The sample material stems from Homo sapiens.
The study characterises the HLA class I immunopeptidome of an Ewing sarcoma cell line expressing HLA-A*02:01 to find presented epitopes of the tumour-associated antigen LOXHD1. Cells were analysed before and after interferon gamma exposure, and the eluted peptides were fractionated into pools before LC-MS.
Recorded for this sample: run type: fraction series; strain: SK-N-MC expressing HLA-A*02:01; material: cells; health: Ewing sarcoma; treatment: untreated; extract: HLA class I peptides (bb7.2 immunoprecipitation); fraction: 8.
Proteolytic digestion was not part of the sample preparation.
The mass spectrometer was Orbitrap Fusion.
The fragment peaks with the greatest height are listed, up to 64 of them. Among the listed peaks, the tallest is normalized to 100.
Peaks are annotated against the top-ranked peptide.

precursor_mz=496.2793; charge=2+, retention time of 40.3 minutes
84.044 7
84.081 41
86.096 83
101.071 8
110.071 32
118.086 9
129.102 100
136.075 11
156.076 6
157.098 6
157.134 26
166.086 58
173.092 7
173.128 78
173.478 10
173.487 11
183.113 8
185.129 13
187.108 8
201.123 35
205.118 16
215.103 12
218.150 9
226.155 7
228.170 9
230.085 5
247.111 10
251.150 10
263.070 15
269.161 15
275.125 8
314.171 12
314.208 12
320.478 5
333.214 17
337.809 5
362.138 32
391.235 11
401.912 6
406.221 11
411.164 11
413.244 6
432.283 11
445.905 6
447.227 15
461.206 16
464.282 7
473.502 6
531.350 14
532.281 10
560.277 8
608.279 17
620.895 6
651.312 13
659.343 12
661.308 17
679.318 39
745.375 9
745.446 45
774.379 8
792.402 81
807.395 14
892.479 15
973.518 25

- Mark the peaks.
  118.086 -> y1, 205.118 -> y2, 333.214 -> y3, 432.283 -> y4, 531.350 -> y5, 745.446 -> y7, 892.479 -> y8, 247.111 -> b2, 362.138 -> b3, 461.206 -> b4, 560.277 -> b5, 659.343 -> b6, 187.108 -> y2-H2O, 183.113 -> b2-CH4SO, 532.281 -> a5, 464.282 -> parent-CH4SO++, 84.081 -> Imm-K-NH3

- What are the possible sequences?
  {"VM(ox)DVVVKSV": 0.99}

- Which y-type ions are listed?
  y1, y2, y3, y4, y5, y7 and y8.

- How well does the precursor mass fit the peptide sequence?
  Theoretical m/z 496.2783; mass error +2.1 ppm.

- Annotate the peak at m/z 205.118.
  The signal at m/z 205.118 is annotated y2: the last 2 residues (SV), charge 1+.

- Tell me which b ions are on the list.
  b2, b3, b4, b5 and b6.